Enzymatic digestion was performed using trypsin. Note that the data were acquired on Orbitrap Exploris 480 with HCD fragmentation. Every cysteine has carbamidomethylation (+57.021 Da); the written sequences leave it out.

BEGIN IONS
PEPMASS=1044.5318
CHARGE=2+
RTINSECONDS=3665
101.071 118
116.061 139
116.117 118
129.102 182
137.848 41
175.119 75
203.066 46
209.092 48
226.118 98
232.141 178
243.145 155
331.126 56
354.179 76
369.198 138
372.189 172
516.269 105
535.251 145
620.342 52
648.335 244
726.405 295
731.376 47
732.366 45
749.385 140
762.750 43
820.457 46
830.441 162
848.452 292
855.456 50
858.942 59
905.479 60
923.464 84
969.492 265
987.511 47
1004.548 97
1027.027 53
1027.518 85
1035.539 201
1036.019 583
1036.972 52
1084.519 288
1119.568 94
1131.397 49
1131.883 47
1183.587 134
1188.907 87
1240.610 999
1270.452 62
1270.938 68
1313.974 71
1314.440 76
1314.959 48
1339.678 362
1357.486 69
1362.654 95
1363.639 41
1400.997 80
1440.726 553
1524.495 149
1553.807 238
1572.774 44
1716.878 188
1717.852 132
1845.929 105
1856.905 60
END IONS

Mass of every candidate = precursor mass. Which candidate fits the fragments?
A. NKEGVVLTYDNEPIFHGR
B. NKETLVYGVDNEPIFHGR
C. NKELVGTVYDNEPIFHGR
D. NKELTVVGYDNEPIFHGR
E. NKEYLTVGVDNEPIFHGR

Answer E: NKEYLTVGVDNEPIFHGR. Looking at matched b and y ions, we get 21 for A, 24 for B, 20 for C, 20 for D and 29 for E.

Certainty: 99%
Fragment matches: {"1240.61": "y11", "1036.02": "precursor-NH3²⁺", "1440.73": "y13", "1339.68": "y12", "726.41": "y6", "848.45": "b7", "1084.52": "y9", "969.49": "y8", "648.34": "b5", "1553.81": "y14", "1716.88": "y15", "232.14": "y2", "372.19": "b3", "830.44": "b7-H2O", "243.15": "b2", "535.25": "b4", "749.39": "b6", "369.20": "y3", "1183.59": "y10", "516.27": "y4", "1845.93": "y16", "226.12": "b2-NH3", "1004.55": "b9", "1362.65": "b12", "1119.57": "b10", "923.46": "y16²⁺", "354.18": "b3-H2O", "175.12": "y1", "905.48": "b8", "1856.91": "b16", "858.94": "y15²⁺", "620.34": "a5", "855.46": "y7", "987.51": "y17²⁺", "731.38": "b6-H2O", "820.46": "a7", "732.37": "b6-NH3"}